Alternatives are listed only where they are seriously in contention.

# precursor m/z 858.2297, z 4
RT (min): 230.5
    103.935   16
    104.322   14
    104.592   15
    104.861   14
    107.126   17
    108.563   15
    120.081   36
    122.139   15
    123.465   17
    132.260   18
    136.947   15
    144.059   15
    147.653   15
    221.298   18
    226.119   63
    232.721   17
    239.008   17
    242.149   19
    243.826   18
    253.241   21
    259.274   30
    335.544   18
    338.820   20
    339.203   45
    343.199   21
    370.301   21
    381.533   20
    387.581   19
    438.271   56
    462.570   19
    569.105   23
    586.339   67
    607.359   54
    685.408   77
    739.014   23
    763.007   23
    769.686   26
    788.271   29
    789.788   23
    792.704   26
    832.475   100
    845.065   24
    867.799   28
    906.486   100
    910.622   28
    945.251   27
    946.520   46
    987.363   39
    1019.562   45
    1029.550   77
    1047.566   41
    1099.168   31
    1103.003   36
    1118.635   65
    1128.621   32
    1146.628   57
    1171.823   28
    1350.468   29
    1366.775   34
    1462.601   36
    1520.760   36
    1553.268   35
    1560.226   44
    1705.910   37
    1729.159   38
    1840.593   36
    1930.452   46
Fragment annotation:
607.359 → y4
906.486 → y7 +GNQ
1019.562 → y8 +I
1118.635 → y9 +V
586.339 → b3 +[+229.1629]-LQD
685.408 → b4 +V
832.475 → b5 +F
946.520 → b6 +N
1047.566 → b7 +T
1146.628 → b8 +V
1029.550 → b7-H2O
1128.621 → b8-H2O
339.203 → internal-QLP
343.199 → internal-TIQ
438.271 → internal-PQIV
120.081 → Imm-F
Suggested sequence: [+229.1629]-LQDVFNTVGSETIQLPQIVVIGNQSSGK[+229.1629]
Certainty: 90%
Mods: a TMT 6/10/11-plex tag on the N-terminus and a TMT 6/10/11-plex tag on K28
Backbone bonds with an ion: 10 of 27
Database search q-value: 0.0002

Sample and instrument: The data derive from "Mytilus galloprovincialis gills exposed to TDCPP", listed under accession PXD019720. The specimen is from Mytilus galloprovincialis. Proteolytic enzyme: trypsin. For these measurements the instrument was LTQ Orbitrap Elite.